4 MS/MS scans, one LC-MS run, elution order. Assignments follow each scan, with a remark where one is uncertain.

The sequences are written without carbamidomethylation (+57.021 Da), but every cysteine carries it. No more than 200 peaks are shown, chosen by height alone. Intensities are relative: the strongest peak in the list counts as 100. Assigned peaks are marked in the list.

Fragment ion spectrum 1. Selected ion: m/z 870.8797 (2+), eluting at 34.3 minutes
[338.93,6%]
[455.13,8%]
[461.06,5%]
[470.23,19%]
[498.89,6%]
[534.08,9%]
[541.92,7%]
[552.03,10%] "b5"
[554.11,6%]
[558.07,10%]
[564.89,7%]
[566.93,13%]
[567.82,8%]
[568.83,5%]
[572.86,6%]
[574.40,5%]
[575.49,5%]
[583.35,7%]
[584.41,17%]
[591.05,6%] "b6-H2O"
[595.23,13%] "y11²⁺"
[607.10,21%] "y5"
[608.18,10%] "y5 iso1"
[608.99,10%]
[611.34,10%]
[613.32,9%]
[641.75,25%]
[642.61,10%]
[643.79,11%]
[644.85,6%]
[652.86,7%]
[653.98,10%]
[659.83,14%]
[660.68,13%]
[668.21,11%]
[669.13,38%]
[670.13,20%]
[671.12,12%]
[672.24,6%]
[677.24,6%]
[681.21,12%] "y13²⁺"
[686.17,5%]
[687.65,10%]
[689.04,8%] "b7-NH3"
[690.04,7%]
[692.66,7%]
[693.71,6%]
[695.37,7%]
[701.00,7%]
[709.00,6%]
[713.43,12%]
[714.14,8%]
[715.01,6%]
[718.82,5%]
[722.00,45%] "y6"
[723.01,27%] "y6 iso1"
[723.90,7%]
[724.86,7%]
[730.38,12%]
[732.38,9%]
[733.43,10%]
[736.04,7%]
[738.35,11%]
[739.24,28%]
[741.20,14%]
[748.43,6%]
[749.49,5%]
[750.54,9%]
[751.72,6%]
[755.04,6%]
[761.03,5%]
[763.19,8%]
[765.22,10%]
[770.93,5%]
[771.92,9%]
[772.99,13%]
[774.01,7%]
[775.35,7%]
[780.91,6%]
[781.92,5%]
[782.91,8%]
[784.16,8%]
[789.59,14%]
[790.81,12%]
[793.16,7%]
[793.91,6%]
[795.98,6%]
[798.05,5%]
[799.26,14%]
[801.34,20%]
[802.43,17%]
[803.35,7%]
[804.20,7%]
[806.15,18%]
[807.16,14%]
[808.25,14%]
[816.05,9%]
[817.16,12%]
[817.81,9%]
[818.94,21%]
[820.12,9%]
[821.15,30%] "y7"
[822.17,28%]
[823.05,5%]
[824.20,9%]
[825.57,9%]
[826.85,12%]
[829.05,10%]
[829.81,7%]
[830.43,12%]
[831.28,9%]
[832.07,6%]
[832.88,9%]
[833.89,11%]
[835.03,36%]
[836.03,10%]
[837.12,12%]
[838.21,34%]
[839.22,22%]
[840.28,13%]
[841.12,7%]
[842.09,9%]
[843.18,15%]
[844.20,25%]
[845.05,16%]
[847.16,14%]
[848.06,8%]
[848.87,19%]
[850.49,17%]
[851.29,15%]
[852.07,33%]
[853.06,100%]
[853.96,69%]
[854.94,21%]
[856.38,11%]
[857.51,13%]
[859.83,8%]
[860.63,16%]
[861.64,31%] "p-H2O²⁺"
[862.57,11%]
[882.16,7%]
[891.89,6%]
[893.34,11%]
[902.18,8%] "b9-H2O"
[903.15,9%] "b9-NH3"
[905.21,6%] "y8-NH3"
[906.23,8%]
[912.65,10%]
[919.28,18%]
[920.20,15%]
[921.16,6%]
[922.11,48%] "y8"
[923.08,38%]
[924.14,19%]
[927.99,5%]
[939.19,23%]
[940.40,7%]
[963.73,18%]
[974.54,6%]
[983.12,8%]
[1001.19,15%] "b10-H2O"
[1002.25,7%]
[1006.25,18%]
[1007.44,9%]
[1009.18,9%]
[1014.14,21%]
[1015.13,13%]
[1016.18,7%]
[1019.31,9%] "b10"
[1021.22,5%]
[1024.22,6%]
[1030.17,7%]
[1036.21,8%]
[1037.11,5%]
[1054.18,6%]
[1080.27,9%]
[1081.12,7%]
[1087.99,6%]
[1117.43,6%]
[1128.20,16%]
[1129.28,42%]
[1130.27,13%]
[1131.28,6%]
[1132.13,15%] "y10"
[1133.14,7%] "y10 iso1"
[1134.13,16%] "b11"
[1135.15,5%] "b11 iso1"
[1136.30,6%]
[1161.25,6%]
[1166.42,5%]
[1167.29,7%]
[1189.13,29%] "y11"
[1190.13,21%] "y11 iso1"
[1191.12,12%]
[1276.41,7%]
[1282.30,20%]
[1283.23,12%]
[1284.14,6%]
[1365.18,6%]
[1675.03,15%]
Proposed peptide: YTN[+0.9840]GDGPITVDSCGQR [probable, 90%]
Intensity explained: 16% | Backbone bonds with an ion: 7 of 15 | Measured neutral mass: 1739.745 Da

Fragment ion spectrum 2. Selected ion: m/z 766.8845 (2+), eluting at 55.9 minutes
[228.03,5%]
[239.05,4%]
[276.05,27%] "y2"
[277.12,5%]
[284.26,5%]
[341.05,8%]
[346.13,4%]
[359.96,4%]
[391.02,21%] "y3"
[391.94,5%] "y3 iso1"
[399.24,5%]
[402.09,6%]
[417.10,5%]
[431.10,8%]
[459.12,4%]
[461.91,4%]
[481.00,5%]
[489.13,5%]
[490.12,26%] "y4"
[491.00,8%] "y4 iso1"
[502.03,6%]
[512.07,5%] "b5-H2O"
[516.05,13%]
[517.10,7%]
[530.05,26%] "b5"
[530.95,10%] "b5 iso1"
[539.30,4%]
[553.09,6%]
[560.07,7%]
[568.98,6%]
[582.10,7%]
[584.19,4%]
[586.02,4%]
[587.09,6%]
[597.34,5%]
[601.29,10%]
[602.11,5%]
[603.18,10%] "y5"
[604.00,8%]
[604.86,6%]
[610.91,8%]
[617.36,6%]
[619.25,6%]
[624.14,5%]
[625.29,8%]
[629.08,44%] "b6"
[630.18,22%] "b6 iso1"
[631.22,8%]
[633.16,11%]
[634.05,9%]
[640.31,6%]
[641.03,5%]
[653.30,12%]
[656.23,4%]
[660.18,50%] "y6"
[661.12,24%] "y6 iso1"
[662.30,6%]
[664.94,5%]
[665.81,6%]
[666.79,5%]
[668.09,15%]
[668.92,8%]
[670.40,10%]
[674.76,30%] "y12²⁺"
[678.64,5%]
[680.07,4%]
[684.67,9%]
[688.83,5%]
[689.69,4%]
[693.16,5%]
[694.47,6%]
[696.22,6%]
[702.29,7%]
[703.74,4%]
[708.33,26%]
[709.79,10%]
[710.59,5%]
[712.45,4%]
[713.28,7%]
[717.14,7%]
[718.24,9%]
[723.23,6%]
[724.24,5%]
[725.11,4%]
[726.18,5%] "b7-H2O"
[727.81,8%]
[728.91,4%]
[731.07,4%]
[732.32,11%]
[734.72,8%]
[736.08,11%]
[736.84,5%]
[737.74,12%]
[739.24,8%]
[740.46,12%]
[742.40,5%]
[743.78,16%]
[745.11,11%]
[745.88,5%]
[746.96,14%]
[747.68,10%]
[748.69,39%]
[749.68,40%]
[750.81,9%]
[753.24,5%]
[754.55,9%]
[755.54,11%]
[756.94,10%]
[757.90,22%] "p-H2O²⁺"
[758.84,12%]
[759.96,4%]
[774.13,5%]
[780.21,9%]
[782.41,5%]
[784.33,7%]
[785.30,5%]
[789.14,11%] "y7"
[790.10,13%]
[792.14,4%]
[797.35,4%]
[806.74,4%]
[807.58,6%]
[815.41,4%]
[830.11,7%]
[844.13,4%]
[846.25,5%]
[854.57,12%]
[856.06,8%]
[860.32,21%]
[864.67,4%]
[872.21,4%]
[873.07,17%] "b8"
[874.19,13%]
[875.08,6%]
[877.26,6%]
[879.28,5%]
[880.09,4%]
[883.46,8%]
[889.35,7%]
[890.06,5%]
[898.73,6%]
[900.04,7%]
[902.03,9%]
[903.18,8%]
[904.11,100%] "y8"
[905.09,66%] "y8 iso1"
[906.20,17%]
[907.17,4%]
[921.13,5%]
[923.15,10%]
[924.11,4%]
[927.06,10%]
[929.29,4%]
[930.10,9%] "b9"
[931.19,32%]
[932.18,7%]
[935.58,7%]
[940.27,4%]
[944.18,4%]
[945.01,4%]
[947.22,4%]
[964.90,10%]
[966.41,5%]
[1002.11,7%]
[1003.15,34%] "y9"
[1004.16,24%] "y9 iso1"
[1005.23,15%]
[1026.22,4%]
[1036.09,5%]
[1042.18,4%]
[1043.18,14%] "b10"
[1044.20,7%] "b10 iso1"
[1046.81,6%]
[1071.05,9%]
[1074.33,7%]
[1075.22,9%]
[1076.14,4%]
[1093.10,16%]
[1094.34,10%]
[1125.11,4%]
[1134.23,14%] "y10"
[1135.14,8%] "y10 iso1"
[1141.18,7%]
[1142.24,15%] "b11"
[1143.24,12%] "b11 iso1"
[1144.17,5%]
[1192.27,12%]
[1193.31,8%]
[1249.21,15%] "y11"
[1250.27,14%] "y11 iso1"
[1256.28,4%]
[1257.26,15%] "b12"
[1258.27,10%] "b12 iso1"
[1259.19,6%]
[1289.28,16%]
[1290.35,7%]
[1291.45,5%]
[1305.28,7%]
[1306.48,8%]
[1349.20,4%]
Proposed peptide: IAVDMVN[+0.9840]EGIVDTR [probable, 85%]
Intensity explained: 36% | Backbone bonds with an ion: 11 of 13 | Measured neutral mass: 1531.754 Da

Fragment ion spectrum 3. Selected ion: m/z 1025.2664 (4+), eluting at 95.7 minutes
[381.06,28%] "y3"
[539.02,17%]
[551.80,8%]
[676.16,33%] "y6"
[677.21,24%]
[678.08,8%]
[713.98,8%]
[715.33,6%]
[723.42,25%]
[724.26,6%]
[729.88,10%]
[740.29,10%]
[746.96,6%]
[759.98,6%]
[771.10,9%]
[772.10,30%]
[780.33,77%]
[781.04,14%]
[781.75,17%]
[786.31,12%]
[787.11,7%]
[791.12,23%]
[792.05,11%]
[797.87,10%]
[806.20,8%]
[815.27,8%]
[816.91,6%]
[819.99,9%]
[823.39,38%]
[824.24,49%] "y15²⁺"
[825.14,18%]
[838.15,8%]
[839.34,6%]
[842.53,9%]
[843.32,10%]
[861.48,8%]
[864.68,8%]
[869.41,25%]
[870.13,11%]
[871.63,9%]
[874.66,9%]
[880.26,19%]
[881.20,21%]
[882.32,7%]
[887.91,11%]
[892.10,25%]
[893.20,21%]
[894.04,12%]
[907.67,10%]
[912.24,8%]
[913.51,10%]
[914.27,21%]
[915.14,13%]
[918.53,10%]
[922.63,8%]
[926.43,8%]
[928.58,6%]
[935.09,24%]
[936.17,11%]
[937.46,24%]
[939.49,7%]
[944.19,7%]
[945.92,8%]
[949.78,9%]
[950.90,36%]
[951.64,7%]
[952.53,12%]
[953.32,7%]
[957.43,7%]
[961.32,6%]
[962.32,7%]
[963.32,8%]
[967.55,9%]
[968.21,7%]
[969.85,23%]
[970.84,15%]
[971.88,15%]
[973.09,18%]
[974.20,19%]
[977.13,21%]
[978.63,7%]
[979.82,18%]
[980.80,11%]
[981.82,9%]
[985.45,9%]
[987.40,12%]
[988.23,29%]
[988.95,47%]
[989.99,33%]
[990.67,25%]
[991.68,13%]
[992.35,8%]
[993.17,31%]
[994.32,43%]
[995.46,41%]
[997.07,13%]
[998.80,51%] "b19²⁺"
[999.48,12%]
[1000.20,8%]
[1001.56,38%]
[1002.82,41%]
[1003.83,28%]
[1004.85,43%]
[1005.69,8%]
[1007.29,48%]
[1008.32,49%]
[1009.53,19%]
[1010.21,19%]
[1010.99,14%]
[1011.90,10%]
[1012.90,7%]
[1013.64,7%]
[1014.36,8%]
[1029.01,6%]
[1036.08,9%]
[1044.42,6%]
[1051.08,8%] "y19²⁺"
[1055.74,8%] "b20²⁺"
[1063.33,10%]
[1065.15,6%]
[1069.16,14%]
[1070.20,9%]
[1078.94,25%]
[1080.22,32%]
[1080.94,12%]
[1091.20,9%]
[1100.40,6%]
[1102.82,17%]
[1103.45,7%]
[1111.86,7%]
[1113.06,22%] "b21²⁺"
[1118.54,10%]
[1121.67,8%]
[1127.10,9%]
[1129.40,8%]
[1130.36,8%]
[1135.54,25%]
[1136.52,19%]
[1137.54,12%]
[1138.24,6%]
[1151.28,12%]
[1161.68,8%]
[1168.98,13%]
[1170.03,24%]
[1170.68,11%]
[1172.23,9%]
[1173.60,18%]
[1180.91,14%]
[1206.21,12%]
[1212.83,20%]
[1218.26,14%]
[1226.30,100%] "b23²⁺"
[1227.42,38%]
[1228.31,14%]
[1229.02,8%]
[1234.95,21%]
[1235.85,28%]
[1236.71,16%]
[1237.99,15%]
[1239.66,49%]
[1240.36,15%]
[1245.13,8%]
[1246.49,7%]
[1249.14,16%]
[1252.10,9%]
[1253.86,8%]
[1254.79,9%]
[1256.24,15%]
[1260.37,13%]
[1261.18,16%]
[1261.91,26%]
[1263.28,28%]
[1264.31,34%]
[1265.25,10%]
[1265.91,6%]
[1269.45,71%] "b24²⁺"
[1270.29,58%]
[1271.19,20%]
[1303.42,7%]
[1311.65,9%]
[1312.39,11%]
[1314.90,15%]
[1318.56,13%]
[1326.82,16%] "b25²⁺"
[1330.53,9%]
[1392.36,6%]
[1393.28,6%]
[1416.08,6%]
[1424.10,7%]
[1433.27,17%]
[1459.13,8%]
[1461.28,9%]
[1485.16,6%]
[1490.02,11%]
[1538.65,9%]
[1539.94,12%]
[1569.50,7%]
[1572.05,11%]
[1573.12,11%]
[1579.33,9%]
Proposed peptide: GPIQLSYNYNYGQAGEALGLDLLSNPDLVETDPVVSFK selected as M+1 [possible, 60%]; alternatively GPIQLSYNYN[+0.9840]YGQAGEALGLDLLSNPDLVETDPVVSFK [unlikely, 10%]; alternatively GPIQLSYN[+0.9840]YNYGQAGEALGLDLLSNPDLVETDPVVSFK [unlikely, 10%]
Measured neutral mass: 4097.036 Da (M+1 peak)

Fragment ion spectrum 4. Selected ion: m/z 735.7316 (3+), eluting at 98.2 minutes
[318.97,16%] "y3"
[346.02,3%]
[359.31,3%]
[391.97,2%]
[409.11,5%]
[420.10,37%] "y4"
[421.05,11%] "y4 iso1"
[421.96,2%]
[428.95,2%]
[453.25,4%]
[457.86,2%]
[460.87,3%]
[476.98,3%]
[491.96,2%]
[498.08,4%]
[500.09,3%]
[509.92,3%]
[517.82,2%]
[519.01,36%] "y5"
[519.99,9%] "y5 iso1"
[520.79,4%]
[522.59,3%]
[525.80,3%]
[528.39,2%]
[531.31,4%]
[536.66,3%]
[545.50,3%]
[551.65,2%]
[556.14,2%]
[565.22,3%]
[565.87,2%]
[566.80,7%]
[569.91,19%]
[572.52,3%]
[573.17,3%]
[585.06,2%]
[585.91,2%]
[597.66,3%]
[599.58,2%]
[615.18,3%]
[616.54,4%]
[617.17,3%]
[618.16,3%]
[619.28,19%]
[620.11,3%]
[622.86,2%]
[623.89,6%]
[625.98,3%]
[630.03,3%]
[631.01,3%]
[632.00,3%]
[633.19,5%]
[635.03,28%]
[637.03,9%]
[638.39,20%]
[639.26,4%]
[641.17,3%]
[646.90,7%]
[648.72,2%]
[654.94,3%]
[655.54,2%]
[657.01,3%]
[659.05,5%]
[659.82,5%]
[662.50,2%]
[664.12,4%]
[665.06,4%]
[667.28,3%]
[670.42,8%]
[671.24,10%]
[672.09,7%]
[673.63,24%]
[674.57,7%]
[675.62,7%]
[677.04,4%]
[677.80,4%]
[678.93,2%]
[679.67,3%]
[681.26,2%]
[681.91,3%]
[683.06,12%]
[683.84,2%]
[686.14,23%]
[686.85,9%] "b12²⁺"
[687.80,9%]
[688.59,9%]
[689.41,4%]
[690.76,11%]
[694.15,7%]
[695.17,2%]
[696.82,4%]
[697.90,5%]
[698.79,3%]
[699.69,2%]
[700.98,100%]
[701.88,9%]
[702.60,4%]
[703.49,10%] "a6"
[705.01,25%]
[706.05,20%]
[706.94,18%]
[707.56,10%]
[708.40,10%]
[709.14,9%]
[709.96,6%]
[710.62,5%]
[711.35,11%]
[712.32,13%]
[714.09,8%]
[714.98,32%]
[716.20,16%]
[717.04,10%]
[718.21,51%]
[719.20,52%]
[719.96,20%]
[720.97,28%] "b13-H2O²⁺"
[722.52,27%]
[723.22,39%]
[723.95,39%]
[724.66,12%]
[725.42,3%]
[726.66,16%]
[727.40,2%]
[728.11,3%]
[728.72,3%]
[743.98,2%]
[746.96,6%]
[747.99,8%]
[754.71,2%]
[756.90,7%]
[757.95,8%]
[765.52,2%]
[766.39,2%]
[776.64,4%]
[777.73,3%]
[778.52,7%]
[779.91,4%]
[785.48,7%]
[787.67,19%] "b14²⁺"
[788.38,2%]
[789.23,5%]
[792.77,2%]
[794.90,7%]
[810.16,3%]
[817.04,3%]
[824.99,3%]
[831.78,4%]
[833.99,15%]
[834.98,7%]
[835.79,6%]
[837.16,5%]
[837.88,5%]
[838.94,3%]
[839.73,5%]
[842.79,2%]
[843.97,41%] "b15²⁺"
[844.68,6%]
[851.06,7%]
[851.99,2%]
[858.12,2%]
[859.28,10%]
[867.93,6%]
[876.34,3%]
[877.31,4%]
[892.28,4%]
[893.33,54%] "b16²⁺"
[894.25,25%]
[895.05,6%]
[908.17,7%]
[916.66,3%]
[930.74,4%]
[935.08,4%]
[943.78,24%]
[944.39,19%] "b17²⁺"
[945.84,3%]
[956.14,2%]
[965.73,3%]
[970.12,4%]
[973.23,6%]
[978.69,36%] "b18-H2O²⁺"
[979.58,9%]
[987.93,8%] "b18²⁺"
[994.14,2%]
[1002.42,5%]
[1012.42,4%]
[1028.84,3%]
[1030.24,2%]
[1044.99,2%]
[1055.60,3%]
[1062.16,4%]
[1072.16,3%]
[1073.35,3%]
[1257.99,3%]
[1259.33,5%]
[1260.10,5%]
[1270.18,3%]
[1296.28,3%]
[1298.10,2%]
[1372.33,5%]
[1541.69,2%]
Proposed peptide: LYDLLLQNVADLSDLVTSGR [probable, 85%]
Intensity explained: 20% | Backbone bonds with an ion: 6 of 19 | Measured neutral mass: 2204.173 Da

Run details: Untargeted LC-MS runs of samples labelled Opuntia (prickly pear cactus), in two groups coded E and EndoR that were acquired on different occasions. Enzyme: trypsin. Fragmented by CID. The fragment scans are low resolution (about ±0.5 m/z).